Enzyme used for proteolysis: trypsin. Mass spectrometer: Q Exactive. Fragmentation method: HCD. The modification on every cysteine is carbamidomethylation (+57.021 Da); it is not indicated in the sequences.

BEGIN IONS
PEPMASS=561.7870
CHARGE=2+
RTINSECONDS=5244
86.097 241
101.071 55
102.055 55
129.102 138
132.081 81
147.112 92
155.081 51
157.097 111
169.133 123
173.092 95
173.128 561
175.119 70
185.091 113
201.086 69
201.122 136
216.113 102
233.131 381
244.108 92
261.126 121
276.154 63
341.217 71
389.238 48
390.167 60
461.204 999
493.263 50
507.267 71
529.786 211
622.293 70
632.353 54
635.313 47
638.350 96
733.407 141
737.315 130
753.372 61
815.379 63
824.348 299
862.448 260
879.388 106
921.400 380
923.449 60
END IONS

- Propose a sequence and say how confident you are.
  M[Oxidation]IETSGVIEK (99%)

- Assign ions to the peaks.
  86.097 → imm(L/I)
102.055 → imm(E)
129.102 → y1-H2O
147.112 → y1
233.131 → a2
261.126 → b2
276.154 → y2
389.238 → y3
390.167 → b3
529.786 → p-CH4SO(2+)
632.353 → y6
733.407 → y7
862.448 → y8